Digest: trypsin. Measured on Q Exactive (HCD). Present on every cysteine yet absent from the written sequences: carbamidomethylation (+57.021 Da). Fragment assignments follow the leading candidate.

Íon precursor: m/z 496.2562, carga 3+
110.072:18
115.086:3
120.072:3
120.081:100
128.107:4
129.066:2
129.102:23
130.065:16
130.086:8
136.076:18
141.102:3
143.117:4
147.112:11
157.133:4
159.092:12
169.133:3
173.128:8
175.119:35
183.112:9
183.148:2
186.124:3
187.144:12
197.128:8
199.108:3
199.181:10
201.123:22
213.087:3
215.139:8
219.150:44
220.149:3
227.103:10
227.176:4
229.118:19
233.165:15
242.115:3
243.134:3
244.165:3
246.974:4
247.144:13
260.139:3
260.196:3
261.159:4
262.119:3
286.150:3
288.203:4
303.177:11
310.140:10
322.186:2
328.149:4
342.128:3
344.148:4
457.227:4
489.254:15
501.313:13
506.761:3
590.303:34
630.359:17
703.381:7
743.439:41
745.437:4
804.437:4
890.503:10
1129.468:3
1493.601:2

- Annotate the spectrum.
  imm. W = 159.09, y1 = 175.12, a2 = 201.12, b2 = 229.12, y2-NH3 = 286.15, y2 = 303.18, int. PET-H2O = 310.14, int. PET = 328.15, int. DPE = 342.13, b4 = 457.23, y3 = 489.25, y8-H2O^2 = 506.76, y4 = 590.30, y5 = 703.38, y6 = 804.44

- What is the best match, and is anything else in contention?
  LDIDPETITWQR [0.99]

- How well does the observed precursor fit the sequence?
  From the calculated m/z, 496.2561, an error of +0.3 ppm follows.

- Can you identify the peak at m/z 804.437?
  The peak at m/z 804.437 is the ion y6, which here means the last 6 residues (TITWQR), charge 1+.